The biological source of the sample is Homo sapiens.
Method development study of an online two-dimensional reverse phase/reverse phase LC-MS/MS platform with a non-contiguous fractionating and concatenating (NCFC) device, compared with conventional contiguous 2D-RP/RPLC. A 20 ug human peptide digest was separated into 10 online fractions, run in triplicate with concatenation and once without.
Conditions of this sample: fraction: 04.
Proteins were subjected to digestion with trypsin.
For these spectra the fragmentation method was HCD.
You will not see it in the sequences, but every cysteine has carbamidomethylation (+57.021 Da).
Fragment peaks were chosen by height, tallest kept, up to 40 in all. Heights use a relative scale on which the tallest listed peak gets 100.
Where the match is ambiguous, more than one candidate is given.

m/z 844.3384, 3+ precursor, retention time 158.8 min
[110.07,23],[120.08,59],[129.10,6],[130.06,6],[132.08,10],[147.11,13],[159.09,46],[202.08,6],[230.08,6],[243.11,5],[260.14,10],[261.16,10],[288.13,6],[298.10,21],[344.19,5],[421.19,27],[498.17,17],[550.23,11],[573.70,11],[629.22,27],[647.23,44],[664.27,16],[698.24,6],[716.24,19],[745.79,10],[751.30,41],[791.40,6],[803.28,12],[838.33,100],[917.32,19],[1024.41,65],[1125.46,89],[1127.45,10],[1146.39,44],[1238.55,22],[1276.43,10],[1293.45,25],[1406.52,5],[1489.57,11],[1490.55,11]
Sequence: HCAEMSSNN(deam)NFLTWSSNECNK
Assignment confidence: moderate, 65%
Not ruled out: HCAEMSSNNN(deam)FLTWSSNECNK - very low, 30%
Neutral mass: 2529.993 Da
Matched peaks (best match): 147.11 y1, 261.16 y2, 421.19 y3, 550.23 y4, 664.27 y5, 751.30 y6, 838.33 y7, 1024.41 y8, 1125.46 y9, 1238.55 y10, 298.10 b2, 498.17 b4, 629.22 b5, 716.24 b6, 803.28 b7, 917.32 b8, 1146.39 b10, 573.70 b10++, 1293.45 b11, 647.23 b11++, 1406.52 b12, 129.10 y1-H2O, 698.24 b6-H2O, 1276.43 b11-NH3, 1489.57 b13-H2O, 1490.55 b13-NH3, 745.79 b13-NH3++, 202.08 internal SN, 230.08 internal NN(deam), 260.14 internal TW-CO, 288.13 internal TW, 110.07 imm. H, 120.08 imm. F, 159.09 imm. W